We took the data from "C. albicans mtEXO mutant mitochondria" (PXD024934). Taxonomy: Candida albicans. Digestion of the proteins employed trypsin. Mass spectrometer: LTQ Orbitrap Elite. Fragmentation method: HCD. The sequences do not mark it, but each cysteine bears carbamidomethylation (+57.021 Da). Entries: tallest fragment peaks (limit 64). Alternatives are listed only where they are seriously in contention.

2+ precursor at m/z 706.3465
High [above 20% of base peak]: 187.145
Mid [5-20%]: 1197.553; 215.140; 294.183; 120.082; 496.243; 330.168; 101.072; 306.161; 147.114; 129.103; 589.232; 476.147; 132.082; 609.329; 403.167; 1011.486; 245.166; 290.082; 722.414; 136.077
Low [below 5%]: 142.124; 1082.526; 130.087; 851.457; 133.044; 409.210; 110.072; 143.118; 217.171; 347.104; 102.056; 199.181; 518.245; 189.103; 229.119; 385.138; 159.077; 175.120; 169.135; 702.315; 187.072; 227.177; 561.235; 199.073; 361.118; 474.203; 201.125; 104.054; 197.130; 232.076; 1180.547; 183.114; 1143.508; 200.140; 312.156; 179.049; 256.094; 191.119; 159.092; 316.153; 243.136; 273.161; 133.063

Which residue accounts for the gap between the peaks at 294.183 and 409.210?
The difference is 115.027, which corresponds to aspartate (D), residue mass 115.027.

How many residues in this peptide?
A total of 12 residues.

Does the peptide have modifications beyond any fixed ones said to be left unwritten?
Modifications to report: none.

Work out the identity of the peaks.
y(1) +K = 147.114; y(2) +F = 294.183; y(3) +D = 409.210; y(4) +S = 496.243; y(5) +I = 609.329; y(6) +L = 722.414; y(7) +E = 851.457; y(8) +C = 1011.486; y(9) +A = 1082.526; y(10) +D = 1197.553; b(2) +TI = 215.140; b(3) +D = 330.168; b(5) +AC = 561.235; y(1)-H2O = 129.103; y(1)-NH3 = 130.087; b(2)-H2O = 197.130; b(3)-H2O = 312.156; a(2) = 187.145; internal-DA-CO = 159.077; internal-IS-H2O = 183.114; internal-DA = 187.072; internal-LI-CO = 199.181; internal-IS = 201.125; internal-LI = 227.177; internal-ID = 229.119; internal-AC = 232.076; internal-EL = 243.136; internal-CE = 290.082; internal-ISD = 316.153; internal-DAC = 347.104; internal-ACE = 361.118; internal-CEL = 403.167; internal-ACEL = 474.203; internal-DACE = 476.147; imm E = 102.056; imm F = 120.082; imm C(cam) = 133.044

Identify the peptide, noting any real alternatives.
TIDACELISDFK (very strong)

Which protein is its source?
Multiple drug resistance-associated protein-like transporter 1 (MLT1, Q5A762), residues 777 to 788.

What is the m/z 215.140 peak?
The ion b(2) gives the peak at m/z 215.140; it corresponds to the first 2 residues (TI), charge 1+.

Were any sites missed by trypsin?
The peptide contains none.

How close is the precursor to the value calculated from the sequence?
Expected m/z 706.3423; deviation +5.9 ppm.